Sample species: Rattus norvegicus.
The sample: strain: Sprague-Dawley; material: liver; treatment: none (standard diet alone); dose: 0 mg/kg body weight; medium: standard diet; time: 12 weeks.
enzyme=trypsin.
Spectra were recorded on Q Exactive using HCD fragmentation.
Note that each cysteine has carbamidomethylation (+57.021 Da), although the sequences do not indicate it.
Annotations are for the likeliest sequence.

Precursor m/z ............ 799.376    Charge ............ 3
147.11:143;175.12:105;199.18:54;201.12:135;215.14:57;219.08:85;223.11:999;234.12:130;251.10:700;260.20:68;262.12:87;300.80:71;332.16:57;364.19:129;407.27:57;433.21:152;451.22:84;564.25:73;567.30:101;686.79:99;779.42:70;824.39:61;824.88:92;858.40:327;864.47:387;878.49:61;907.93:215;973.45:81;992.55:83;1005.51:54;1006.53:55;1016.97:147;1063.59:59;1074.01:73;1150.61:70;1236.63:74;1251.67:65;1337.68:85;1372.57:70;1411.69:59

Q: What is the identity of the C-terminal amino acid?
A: K = lysine.

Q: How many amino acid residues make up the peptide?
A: It has 21 residues.

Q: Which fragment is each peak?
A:
- y1 +K, 147.11
- y2 +L, 260.20
- y3 +F, 407.27
- y4 +C, 567.30
- y7 +PTV, 864.47
- y8 +K, 992.55
- y9 +A, 1063.59
- y11 +TS, 1251.67
- y12 +C, 1411.69
- y15²⁺ +GSC, 858.40
- y16²⁺ +V, 907.93
- y17²⁺ +M, 973.45
- y18²⁺ +S, 1016.97
- b2 +SY, 251.10
- b3 +L, 364.19
- b4 +S, 451.22
- b4-H2O, 433.21
- b5-H2O, 564.25
- a2, 223.11
- internal LS, 201.12
- internal SM, 219.08
- internal LSM, 332.16

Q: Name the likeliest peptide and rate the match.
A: {"SYLSMVGSCCTSAKPTVCFLK": "99%"}

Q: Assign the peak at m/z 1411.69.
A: For m/z 1411.69, the assignment is y12: the last 12 residues (CTSAKPTVCFLK), charge 1+.

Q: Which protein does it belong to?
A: Vitamin D-binding protein (Gc, P04276), residues 181 to 201.